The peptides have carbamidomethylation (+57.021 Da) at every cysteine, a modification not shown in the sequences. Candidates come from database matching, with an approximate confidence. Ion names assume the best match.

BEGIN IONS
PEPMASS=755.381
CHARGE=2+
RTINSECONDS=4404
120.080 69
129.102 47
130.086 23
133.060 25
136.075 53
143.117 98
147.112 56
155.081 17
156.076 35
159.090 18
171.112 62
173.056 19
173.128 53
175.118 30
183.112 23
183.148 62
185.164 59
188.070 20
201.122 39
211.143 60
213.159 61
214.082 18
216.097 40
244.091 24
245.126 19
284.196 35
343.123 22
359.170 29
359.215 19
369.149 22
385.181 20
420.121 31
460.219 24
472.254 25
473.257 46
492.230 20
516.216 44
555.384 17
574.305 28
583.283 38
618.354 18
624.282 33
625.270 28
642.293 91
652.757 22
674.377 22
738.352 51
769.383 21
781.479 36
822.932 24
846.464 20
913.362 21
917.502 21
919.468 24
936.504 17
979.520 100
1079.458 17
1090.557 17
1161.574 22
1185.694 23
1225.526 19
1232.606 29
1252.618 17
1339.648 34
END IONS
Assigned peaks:
* 129.102 = y1-H2O
* 130.086 = y1-NH3
* 136.075 = Imm-Y
* 143.117 = a2
* 147.112 = y1
* 159.090 = Imm-W
* 171.112 = b2
* 460.219 = internal SVSW
* 583.283 = y4
* 769.383 = y6
* 979.520 = y8
* 1090.557 = y9-H2O
* 1252.618 = y11
* 1339.648 = y12
Leading candidate: AVSGSEPISVSWYK
Estimated probability: 90%
Not ruled out: n/a
Mods: none
Elemental formula: C69H104N16O22
Theoretical neutral mass: 1508.7511 Da
Explained intensity: 28%
Backbone bonds with an ion: 6 of 13
Specificity: one end was not made by the enzyme

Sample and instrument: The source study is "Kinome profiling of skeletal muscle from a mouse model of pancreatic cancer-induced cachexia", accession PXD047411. The biological material was derived from Mus musculus. Recorded for this sample: strain: C57BL/6J; material: quadriceps muscle; extract: multiplexed kinase inhibitor bead enrichment. Protease used: trypsin. Acquisition: HCD on Q Exactive HF.